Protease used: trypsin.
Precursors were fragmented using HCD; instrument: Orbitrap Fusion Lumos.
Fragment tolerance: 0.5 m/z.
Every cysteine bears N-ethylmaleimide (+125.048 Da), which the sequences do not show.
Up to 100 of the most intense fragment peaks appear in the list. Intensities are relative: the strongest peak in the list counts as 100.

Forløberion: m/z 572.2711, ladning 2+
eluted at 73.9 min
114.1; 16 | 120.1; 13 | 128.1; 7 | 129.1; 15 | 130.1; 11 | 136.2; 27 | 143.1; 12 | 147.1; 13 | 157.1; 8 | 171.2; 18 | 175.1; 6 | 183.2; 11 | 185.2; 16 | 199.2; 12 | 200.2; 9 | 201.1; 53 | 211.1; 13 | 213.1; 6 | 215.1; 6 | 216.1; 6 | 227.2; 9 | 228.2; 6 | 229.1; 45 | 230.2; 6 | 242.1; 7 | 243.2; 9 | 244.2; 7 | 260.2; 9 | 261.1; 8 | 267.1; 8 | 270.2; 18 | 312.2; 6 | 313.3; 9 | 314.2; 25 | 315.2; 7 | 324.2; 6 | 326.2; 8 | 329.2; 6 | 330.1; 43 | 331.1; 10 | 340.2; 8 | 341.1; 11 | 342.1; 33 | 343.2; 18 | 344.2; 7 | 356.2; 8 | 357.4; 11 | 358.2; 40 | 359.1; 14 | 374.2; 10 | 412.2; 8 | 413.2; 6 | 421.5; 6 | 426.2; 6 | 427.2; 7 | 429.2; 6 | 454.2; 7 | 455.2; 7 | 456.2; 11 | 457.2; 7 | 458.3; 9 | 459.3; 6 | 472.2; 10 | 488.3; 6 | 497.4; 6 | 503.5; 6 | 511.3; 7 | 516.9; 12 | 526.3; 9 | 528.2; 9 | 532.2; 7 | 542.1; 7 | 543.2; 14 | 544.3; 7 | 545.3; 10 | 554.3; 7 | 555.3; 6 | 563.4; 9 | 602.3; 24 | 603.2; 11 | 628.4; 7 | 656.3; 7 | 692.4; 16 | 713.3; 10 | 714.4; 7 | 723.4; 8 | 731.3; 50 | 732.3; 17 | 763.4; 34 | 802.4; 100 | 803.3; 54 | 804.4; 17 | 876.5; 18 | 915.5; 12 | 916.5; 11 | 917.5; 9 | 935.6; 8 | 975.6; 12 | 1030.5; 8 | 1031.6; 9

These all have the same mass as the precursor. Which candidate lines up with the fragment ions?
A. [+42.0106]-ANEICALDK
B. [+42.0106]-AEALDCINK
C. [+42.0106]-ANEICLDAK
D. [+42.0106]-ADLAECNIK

D, sequence [+42.0106]-ADLAECNIK. Tally of matched b and y ions: 7 for A, 11 for B, 7 for C and 14 for D.

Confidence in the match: 99%
Peak labels:
b1: 114.1
y1-H2O: 129.1
y1: 147.1
a2: 201.1
b2-H2O: 211.1
b2: 229.1
y2-H2O: 242.1
y2-NH3: 243.2
y2: 260.2
a3: 314.2
b3-H2O: 324.2
b3: 342.1
y3-H2O: 356.2
y3: 374.2
b4: 413.2
y7++: 458.3
b5: 542.1
prec-H2O++: 563.4
y4: 602.3
y4 isotope: 603.2
y5-H2O: 713.3
y5: 731.3
y5 isotope: 732.3
y6: 802.4
y6 isotope: 803.3
y7: 915.5
y8: 1030.5